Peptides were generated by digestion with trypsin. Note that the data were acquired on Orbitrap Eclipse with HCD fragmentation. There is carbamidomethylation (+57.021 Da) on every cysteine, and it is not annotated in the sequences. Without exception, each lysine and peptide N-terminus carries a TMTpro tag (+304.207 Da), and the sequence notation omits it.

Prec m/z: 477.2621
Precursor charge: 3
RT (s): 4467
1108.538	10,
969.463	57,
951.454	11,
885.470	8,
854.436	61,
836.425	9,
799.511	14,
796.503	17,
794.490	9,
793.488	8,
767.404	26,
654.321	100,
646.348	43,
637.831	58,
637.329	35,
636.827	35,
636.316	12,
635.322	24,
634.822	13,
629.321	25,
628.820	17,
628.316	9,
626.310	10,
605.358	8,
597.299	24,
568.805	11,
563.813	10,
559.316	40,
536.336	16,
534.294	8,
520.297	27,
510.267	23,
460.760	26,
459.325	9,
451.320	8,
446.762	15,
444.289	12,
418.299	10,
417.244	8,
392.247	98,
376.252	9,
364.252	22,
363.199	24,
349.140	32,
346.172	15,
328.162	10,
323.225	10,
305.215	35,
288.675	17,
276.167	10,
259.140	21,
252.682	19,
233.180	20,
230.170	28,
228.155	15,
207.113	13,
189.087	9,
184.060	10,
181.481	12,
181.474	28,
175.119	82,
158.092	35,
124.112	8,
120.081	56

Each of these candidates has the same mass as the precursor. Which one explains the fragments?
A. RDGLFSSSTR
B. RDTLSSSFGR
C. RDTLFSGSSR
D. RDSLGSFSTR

The answer is D. b and y ions with a match: 7 for A, 4 for B, 4 for C and 13 for D.

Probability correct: 99%
Ion assignments:
175.119 → y1+
276.167 → y2+
363.199 → y3+
510.267 → y4+
597.299 → y5+
654.321 → y6+
767.404 → y7+
854.436 → y8+
969.463 → y9+
288.675 → b2++
417.244 → b5++
460.760 → b6++
534.294 → b7++
158.092 → y1-NH3+
259.140 → y2-NH3+
346.172 → y3-NH3+
636.316 → y6-H2O+
836.425 → y8-H2O+
951.454 → y9-H2O+
559.316 → b2-NH3+
646.348 → b3-NH3+
568.805 → b8-H2O++
189.087 → internal ST
120.081 → imm F
305.215 → cleaved tag